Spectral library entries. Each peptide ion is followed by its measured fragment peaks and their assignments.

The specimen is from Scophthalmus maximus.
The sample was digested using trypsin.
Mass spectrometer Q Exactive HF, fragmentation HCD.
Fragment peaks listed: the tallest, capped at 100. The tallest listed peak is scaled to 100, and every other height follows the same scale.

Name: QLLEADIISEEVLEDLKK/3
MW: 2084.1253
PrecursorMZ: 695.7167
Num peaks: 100
110.072 21
120.081 76
129.102 48 y1-H2O+
130.065 9
130.087 11 y1-NH3+
136.075 41
143.118 30
147.113 43 y1+
155.082 9
159.092 19
169.133 9
171.113 12
173.129 10
175.119 26
183.076 15
183.149 17
185.129 9
185.165 18
187.145 29
189.088 10
197.128 46
199.181 17
200.103 34
200.141 9
201.124 22
211.144 12
213.160 21
214.156 35 a2+
215.139 27
217.081 12
225.967 18
227.176 15
229.155 25
233.166 12
242.150 20 b2+
243.134 18
256.203 12
300.156 16 internal ADI
310.211 10
338.209 18 b3-NH3+
346.124 9 internal SEE
355.238 10 b3+
388.290 10 y3+
422.767 10 y7++
423.236 10
429.200 17 internal LEAD
503.322 10 y4+
542.286 18
595.320 24 y10++
632.360 27 y5+
639.344 10
650.327 20
651.861 15 y11++
652.335 36 b6-H2O+
653.329 15
670.338 12 b6+
685.366 11
686.407 25
689.717 21 prec-H2O+++
690.047 34 prec-NH3+++
722.367 10
726.337 9
743.365 9
745.444 32 y6+
765.415 40 b7-H2O+
766.413 41
784.426 12
801.440 34 y14++
802.427 18
805.409 12
807.421 14
809.425 9
816.417 10
820.439 12
824.419 9
844.511 28 y7+
856.951 14 y15-H2O++
858.137 13
865.960 28 y15++
866.945 12
870.421 9
871.472 12
878.486 21 b8-H2O+
903.495 15
919.526 30
922.497 19 y16++
947.502 11
951.470 14
973.556 31 y8+
974.544 12
975.474 13
994.528 10
1043.589 16
1094.564 14 b10-H2O+
1102.593 23 y9+
1108.575 14
1189.639 100 y10+
1302.724 31 y11+
1303.712 17
2071.147 10
Estimated probability: 0.99

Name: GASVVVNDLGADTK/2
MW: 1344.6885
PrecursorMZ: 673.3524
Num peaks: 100
110.072 6
114.617 4
120.081 6
129.066 9 b2+
129.102 27 y1-H2O+
130.086 5 y1-NH3+
136.076 18
141.103 3
143.117 13 internal LG-CO
147.113 15 y1+
157.134 3
159.113 15 internal SV-CO
171.077 6
171.114 6 internal LG
171.149 9 internal VV-CO
173.092 5
175.119 5
182.081 7
187.107 11 internal SV
189.087 5
197.130 4
198.087 21 b3-H2O+
199.144 12 internal VV
201.087 8
201.125 5 internal DL-CO
215.139 4
216.098 29 b3+
228.135 6
229.119 4 internal DL
244.167 8
248.160 9 y2+
252.135 5
265.119 3
268.167 5 internal SVV-H2O
269.161 23
272.125 9
283.131 5
286.178 9 internal SVV
287.172 13 a4+
297.156 50 b4-H2O+
315.167 30 b4+
325.188 8
329.145 4 internal VND
334.140 4
339.204 3
341.219 36
351.203 4
363.190 6 y3+
368.229 5
369.217 4
386.243 10
396.224 16 b5-H2O+
412.183 7
414.240 12
424.259 4
430.192 5
434.226 5 y4+
491.246 23 y5+
561.267 5
604.332 16 y6+
608.345 4
632.304 8
640.838 5
641.290 24
644.303 4
663.853 19
664.364 13
664.844 7 prec-NH3++
665.334 5
685.314 6
719.357 17 y7+
745.385 5
784.392 3
816.386 4
833.401 67 y8+
844.368 5
860.404 8
873.414 3
877.392 7
914.499 7
915.542 12
916.529 5
923.399 7
932.469 100 y9+
936.532 6
961.460 22
976.457 7
986.507 5
1003.503 3
1004.508 5
1012.399 4
1030.568 8
1031.538 89 y10+
1045.488 7
1074.541 4
1076.392 4
1118.524 5
1130.594 10
1145.590 4
1217.620 5
Estimated probability: 0.99

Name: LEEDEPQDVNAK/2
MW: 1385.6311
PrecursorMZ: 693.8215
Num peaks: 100
110.072 2
112.831 1
127.171 2
127.282 1
129.102 7 y1-H2O+
130.086 2 y1-NH3+
136.076 1
147.113 7 y1+
175.118 3
197.129 3
199.071 1
200.139 1 y2-H2O+
213.087 1
215.139 51 a2+
217.081 2 internal ED-CO
218.150 4 y2+
226.118 3 internal PQ
227.066 5 internal ED-H2O
231.098 2 internal EE-CO
241.082 5 internal EE-H2O
243.134 54 b2+
245.077 9 internal ED
259.093 6 internal EE
315.166 2 y3-NH3+
327.157 2
328.114 2
332.193 16 y3+
338.099 2
341.145 7 internal PQD
354.168 2 b3-H2O+
356.109 10 internal EED-H2O
358.163 2
372.176 7 b3+
374.119 9 internal EED
386.203 16 y7++
428.226 3
431.261 10 y4+
440.214 5 internal PQDV
441.201 2
452.178 2
456.200 1
457.158 2
467.141 1
469.194 3 b4-H2O+
470.191 2 internal DEPQ
485.152 2
487.205 10 b4+
500.737 1
503.163 3 internal EEDE
540.242 2
546.288 11 y5+
554.253 4 internal PQDVN
555.247 1
580.288 2
588.248 3 a5+
593.311 2
598.231 2 b5-H2O+
616.245 6 b5+
625.292 5 internal PQDVNA
641.308 3
643.305 1
657.314 3 y6-NH3+
661.336 1
661.821 1
662.313 2
666.301 2
674.351 4 y6+
675.260 2
675.811 3
676.304 2
684.320 4
684.828 4
685.321 6
685.808 4
696.248 1
736.360 2
753.389 3 y7-H2O+
754.376 5 y7-NH3+
771.399 100 y7+
814.335 1
848.389 2
868.412 1
869.401 1
882.427 7 y8-H2O+
900.443 14 y8+
913.405 1
957.410 1
960.409 3
998.433 3 y9-NH3+
1000.448 1
1015.470 26 y9+
1025.470 1
1027.474 1
1056.453 1
1057.451 3
1109.469 1
1126.502 9 y10-H2O+
1144.512 42 y10+
1255.554 3 y11-H2O+
1273.550 7 y11+
Estimated probability: 0.99

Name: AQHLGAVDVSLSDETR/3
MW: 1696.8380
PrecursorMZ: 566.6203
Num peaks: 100
110.071 16 imm. H
115.087 13
120.081 31
129.102 16
130.086 6
136.076 22
143.081 4
143.118 5
147.112 16
159.113 4 internal VS-CO
169.098 4 internal VS-H2O
173.129 19 internal SL-CO
175.119 10 y1+
177.102 40
187.108 13 internal VS
201.124 12 internal SL
205.098 8
215.103 7 internal VD
225.968 4
227.102 5
230.114 6
251.150 5 internal HL
258.110 4
258.144 3
274.187 4
276.168 12 y2+
284.124 4
325.193 7
330.130 4
335.174 8
337.163 10 b3+
396.706 14 b8++
405.210 10 y3+
432.241 4 b4-H2O+
446.236 5 b9++
448.260 4
450.246 10 b4+
480.750 6 b10-H2O++
489.752 4 b10++
502.239 4 y9-H2O++
504.262 8
507.264 5 b5+
520.236 21 y4+
521.246 5
533.941 4
539.606 7
545.608 15
547.322 5
557.319 9
557.780 4
558.273 44
560.945 7 prec-NH3+++
578.303 17 b6+
579.297 6
581.271 9
593.300 4
604.335 6
607.268 100 y5+
607.392 4
640.824 4
641.311 5
662.355 6
666.329 4
677.376 16 b7+
702.352 4 y6-H2O+
703.334 4 y6-NH3+
706.983 4
707.874 3
713.432 4
717.926 7
720.354 34 y6+
728.336 15
733.375 7
737.409 5
745.924 10
746.427 59
755.381 4
777.381 18
784.417 5
789.367 5 y7-H2O+
790.376 5 y7-H2O+ 13C
792.400 54 b8+
800.410 4
807.386 58 y7+
826.518 4
827.509 6
861.412 4
876.445 15
879.438 5
881.446 5
891.474 14 b9+
897.432 5
898.450 4
906.445 5 y8+
940.605 4
960.488 19 b10-H2O+
974.519 4
978.501 10 b10+
1021.492 3 y9+
1077.651 4
Estimated probability: 0.99

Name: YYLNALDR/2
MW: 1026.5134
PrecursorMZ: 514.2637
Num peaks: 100
110.071 6
112.087 1 imm. R-NH3
119.050 1
120.081 9
129.102 8
130.086 4
136.062 1
136.065 1
136.076 100 imm. Y
143.118 12
147.044 2
147.113 7
155.082 1
157.134 3 internal AL-CO
158.093 1 y1-NH3+
171.113 6
173.092 1
173.130 1
175.119 16 y1+
182.081 1
183.077 1
183.149 1
185.129 1 internal AL
185.164 4
197.129 2
199.181 2
200.140 3 internal LN-CO
201.087 2
201.123 1
207.112 1
211.144 1
213.160 2
215.139 2
225.967 2
228.134 14 internal LN
233.166 5
242.152 2
249.160 3 internal YL-CO
251.151 1
258.144 1
260.197 3
273.120 1 y2-NH3+
277.156 1 internal YL
285.159 2
290.147 4 y2+
299.139 69 a2+
313.223 9
327.134 22 b2+
341.220 2
384.223 6
386.204 1 y3-NH3+
398.221 3
403.230 6 y3+
410.245 1
411.240 2
428.262 14
435.264 2
440.764 1
457.262 2
458.251 2
467.262 1
474.269 12 y4+
500.244 3
504.801 2
505.758 1
508.256 1
517.296 2
527.329 3
528.328 3
533.791 1
554.269 1
571.287 5 y5-NH3+
573.779 3
588.310 41 y5+
599.272 2
628.382 3
629.383 5
668.388 2
679.357 2
684.371 3 y6-NH3+
685.399 22
686.403 35
701.394 92 y6+
703.380 2
728.473 1
731.382 1
767.435 4
768.414 5
785.523 2
793.417 1
799.494 1
800.388 2
815.427 1
816.414 2
847.435 2 y7-NH3+
856.507 6
864.456 25 y7+
912.529 4
913.529 19
915.509 2
Estimated probability: 0.99

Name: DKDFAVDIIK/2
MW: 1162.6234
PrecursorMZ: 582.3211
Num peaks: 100
110.071 34
120.081 79 imm. F
129.102 100 y1-H2O+
130.086 24 y1-NH3+
136.076 56
143.118 8
147.113 51 y1+
157.134 6
159.092 9
171.113 8
173.128 39
175.119 24
177.102 24
183.113 6
183.149 6
184.108 6
185.165 10
189.088 8
197.129 6
201.123 25
205.097 7
207.113 7
209.091 14
215.140 6
219.114 9
226.119 38 b2-H2O+
227.102 6 b2-NH3+
228.135 6
233.166 25
235.109 9
244.129 21 b2+
247.108 5
249.123 6
256.145 8
260.197 18 y2+
261.159 15
263.103 6
265.118 14
272.126 7
283.145 9
284.140 8
318.183 6 internal FAV
341.146 9 b3-H2O+
359.155 20 b3+
373.279 11 y3+
456.258 18
471.763 14
488.307 7 y4+
506.229 5 b4+
524.807 16 y9++
529.800 5
530.303 7
546.293 7
548.232 6
555.324 7
565.303 8
571.319 11
573.317 13 prec-H2O++
580.310 7
587.374 9 y5+
592.263 9
611.346 8
646.360 6
658.418 26 y6+
659.403 10
661.326 10
676.339 10 b6+
680.862 18
681.362 28
712.389 8
731.382 10
739.326 12
740.341 8
748.410 7
749.396 7
760.435 8
761.418 6
772.436 6
775.397 7
789.412 6
791.359 20 b7+
792.373 5
796.386 23
797.400 9
805.482 33 y7+
845.461 7
846.443 8
881.430 7
889.470 6
902.379 17
903.413 11
904.433 15 b8+
905.473 11
920.510 79 y8+
942.505 8
947.492 7
953.483 7
959.447 20
1049.466 6
1073.586 7
Estimated probability: 0.99